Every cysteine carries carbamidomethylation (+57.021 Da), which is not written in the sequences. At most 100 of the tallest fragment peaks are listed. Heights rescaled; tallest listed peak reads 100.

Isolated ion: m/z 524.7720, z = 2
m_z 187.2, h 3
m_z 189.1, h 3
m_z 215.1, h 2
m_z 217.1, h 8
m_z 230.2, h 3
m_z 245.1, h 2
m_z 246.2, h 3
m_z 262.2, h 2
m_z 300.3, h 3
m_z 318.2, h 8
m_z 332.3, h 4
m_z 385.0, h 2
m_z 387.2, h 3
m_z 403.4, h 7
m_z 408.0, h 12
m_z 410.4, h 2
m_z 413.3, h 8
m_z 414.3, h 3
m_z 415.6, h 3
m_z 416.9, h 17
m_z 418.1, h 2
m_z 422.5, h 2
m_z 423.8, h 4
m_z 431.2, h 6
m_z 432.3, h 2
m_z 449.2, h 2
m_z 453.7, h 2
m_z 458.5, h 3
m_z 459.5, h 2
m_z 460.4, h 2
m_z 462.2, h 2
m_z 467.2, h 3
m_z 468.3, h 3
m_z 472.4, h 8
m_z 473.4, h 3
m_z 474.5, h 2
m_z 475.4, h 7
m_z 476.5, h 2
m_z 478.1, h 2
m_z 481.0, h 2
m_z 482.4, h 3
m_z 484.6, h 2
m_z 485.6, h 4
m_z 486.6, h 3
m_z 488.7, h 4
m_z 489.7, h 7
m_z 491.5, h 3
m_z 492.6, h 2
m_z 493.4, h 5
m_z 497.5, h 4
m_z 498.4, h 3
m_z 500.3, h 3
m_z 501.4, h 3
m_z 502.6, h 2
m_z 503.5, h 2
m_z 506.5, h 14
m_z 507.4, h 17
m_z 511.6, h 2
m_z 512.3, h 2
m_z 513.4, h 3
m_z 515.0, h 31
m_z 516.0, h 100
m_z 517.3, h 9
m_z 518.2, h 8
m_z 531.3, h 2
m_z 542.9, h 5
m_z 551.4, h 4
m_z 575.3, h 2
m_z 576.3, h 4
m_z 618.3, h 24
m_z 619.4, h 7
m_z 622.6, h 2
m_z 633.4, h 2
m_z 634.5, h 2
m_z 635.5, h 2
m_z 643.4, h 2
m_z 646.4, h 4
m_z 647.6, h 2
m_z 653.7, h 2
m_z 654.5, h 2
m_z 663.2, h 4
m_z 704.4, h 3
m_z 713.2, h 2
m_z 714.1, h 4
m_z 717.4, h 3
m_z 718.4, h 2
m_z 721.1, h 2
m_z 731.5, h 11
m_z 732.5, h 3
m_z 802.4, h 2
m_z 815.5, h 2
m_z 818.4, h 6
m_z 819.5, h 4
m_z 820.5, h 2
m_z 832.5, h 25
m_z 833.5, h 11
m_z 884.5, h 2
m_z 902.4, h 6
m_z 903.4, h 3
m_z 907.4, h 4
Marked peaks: 332.3 is y3 +GQK; 618.3 is y6 +SQA; 731.5 is y7 +L; 832.5 is y8 +T; 416.9 is y8^2; 217.1 is b2 +SE; 318.2 is b3 +T; 431.2 is b4 +L; 646.4 is b6 +SQ; 717.4 is b7 +A; 902.4 is b9 +GQ; 815.5 is y8-NH3; 408.0 is y8-H2O^2; 413.3 is b4-H2O; 500.3 is b5-H2O; 884.5 is b9-H2O; 189.1 is a2; 516.0 is precursor-H2O^2; 414.3 is b4-H2O+i; 432.3 is b4+i; 619.4 is y6+i; 718.4 is b7+i; 732.5 is y7+i; 833.5 is y8+i; 903.4 is b9+i
ID: SETLSQAGQK
Confidence in the match: 0.99
Modified residues: none; Formula: C42H73N13O18; Calculated mass: 1047.5197 Da; Share of listed intensity explained: 49%; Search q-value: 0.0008; From protein: Tumor protein D52 (TPD52, P55327); Taxon: Homo sapiens; Residues whose order the peaks leave open: S1-E2, S5-Q6, G8-Q9

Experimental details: Organism of origin: Homo sapiens. Experimental condition: strain: Calu-3; material: lung epithelial cells. Cleaved with trypsin. Spectra were acquired by CID fragmentation; the instrument was LTQ Orbitrap Velos. Expect fragment mass errors of up to 0.5 m/z.